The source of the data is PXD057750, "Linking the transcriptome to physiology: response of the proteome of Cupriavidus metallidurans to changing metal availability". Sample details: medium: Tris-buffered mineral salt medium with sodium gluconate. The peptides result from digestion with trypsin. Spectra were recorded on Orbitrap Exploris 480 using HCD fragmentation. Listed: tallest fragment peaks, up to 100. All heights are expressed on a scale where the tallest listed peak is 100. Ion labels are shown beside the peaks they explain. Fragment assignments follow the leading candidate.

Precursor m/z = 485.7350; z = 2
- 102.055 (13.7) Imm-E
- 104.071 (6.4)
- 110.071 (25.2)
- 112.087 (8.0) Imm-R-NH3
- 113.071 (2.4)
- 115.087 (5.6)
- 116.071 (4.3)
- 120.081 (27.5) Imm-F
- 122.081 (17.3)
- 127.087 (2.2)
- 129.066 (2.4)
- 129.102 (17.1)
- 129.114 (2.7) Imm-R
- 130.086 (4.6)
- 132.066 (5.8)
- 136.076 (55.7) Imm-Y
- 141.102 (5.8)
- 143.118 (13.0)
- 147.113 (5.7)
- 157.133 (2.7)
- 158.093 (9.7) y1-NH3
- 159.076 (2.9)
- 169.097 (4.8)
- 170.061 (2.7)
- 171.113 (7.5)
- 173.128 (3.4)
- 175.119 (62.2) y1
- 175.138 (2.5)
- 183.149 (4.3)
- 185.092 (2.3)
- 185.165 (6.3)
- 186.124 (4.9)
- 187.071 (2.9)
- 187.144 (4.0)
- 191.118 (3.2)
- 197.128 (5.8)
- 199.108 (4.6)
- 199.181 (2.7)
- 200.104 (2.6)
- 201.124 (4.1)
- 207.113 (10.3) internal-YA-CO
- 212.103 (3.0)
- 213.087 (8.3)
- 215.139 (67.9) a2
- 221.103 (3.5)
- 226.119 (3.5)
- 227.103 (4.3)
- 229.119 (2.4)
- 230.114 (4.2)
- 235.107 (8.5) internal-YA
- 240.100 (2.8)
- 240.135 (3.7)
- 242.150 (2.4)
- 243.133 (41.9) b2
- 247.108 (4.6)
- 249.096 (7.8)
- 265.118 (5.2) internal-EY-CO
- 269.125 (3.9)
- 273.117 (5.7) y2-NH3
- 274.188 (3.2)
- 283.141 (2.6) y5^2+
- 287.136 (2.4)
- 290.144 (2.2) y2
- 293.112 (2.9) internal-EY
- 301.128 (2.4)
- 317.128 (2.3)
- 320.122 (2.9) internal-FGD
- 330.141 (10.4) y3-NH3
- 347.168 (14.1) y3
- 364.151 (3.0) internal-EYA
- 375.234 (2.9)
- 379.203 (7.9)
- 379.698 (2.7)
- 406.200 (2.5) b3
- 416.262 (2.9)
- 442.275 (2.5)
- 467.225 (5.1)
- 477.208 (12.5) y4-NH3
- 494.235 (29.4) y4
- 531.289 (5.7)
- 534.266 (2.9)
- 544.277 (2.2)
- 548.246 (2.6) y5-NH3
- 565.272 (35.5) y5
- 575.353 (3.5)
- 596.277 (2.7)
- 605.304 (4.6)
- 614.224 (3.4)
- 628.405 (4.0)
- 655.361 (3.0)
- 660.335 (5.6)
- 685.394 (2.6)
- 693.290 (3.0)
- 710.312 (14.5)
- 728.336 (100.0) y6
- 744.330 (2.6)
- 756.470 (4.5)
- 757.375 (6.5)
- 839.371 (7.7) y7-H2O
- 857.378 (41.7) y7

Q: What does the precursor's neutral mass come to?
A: The expression (m/z − 1.00728) × 2 evaluates to 969.455 Da.

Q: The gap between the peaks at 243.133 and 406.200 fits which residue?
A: Between the peaks lies a gap of 163.067, matching tyrosine (Y), for which the residue mass is 163.063.

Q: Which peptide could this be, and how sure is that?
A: IEYAFGDR 99%

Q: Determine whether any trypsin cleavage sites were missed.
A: The peptide contains none.

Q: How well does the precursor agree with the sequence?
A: The theoretical value, m/z 485.7351, yields a relative error of -0.2 ppm.

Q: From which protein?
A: Activator of Hsp90 ATPase homologue 1/2-like C-terminal domain-containing protein (Rmet_5065, Q1LD49), residues 79 to 86.

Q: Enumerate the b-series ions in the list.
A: b2 and b3.